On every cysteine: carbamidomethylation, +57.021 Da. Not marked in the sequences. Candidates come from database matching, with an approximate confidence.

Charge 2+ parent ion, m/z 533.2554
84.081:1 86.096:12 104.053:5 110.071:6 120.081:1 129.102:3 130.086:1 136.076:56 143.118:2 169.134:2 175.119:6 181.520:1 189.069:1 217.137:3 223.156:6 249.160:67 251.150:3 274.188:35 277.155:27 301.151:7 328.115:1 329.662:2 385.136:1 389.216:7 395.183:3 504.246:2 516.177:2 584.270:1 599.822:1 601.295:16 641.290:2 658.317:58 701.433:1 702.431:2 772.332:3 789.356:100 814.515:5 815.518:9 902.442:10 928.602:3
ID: YLMGPDDVR, probability 0.99
Precursor mass error: +0.2 ppm
Explained intensity: 89%
Bonds covered: 8 of 8
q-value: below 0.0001
Precursor neutral mass: 1064.496 Da
Ion assignments: 175.12 [y(1)], 274.19 [y(2)], 389.22 [y(3)], 504.25 [y(4)], 601.30 [y(5)], 301.15 [y(5)++], 658.32 [y(6)], 329.66 [y(6)++], 789.36 [y(7)], 395.18 [y(7)++], 902.44 [y(8)], 277.16 [b(2)], 584.27 [y(5)-NH3], 641.29 [y(6)-NH3], 772.33 [y(7)-NH3], 249.16 [a(2)], 189.07 [int(MG)], 328.12 [int(PDD)], 385.14 [int(GPDD)], 86.10 [Imm-L/I], 104.05 [Imm-M], 136.08 [Imm-Y]

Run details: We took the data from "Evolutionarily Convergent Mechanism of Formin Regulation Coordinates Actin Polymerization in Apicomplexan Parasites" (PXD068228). Sample organism: Toxoplasma gondii ME49. Conditions of this sample: strain: ME49; extract: in-gel tryptic digest. Enzyme: trypsin. What were the spectra measured on? Orbitrap Eclipse.